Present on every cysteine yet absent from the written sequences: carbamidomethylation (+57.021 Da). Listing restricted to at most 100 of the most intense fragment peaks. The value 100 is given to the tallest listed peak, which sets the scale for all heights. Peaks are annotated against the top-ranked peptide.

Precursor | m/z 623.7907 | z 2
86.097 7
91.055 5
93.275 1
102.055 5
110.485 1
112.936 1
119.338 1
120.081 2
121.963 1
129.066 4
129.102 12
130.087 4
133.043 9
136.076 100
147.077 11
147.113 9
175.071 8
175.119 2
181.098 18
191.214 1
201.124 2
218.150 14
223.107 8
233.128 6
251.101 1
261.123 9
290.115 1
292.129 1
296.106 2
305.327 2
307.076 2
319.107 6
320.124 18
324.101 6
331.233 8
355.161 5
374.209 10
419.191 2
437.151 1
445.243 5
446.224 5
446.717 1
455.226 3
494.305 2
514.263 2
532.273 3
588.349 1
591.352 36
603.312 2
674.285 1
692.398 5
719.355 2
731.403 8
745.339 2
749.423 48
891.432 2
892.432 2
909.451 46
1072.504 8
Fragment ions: Y immonium = 136.076 | y7 = 749.423 | y8 = 909.451 | y5 = 591.352 | b3-H2O = 320.124 | y2 = 218.150 | y1-H2O = 129.102 | a2 = 147.077 | PYL internal = 374.209 | PY internal = 261.123 | y1 = 147.113 | C(cam) immonium = 133.043 | SY-CO internal = 223.107 | b2 = 175.071 | y9 = 1072.504 | y7-H2O = 731.403 | y3 = 331.233 | L/I immonium = 86.097 | PY-CO internal = 233.128 | YC internal = 324.101 | CGT internal = 319.107 | y8-H2O++ = 446.224 | y6 = 692.398 | PYLA internal = 445.243 | y1-NH3 = 130.087 | y8++ = 455.226 | y8-NH3 = 892.432 | y8-H2O = 891.432 | y4 = 494.305 | y2-NH3 = 201.124 | YC-CO internal = 296.106 | GTPY internal = 419.191 | SY internal = 251.101 | y8-NH3++ = 446.717
ID: SSYCGTPYLAK
Confidence: confident
Modified residues: only the fixed ones | Molecular formula: C55H83N13O18S | Precursor mass error: -2.5 ppm | Explained intensity: 86% | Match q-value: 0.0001 | Protein: Vacuolar protein sorting-associated protein 1 (BJF96_g1301, A0A2J8E7X3) | Order not fixed by the main ion series: none

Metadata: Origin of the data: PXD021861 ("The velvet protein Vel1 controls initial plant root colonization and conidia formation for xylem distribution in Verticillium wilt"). Sample from Verticillium dahliae JR2. Recorded for this sample: strain: JR2; material: mycelium; medium: potato dextrose medium; time: 72 h growth; extract: GFP-Trap affinity pull-down. Enzyme used for proteolysis: trypsin. The experiment used Q Exactive HF as its mass spectrometer. Peaks come from MaxQuant's processed lists, in which most multiply charged fragments are given as 1+.